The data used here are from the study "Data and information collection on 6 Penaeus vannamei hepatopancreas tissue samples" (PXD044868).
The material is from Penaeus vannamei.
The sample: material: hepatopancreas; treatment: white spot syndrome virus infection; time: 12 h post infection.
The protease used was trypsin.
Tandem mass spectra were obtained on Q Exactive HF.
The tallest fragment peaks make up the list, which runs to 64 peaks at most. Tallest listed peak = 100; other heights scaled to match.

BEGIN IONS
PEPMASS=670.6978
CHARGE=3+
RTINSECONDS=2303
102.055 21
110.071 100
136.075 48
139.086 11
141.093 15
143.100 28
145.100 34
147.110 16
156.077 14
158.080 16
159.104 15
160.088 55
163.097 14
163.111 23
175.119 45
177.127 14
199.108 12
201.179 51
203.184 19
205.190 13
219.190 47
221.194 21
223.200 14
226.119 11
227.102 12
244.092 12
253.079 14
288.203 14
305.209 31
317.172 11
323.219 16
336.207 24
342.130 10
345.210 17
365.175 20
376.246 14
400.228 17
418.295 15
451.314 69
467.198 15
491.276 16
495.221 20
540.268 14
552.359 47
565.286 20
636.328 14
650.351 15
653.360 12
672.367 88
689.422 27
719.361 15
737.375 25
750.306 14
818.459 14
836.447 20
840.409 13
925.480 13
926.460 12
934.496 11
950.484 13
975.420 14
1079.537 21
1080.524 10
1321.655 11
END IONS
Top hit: no reliable match
Neutral mass: 2009.072 Da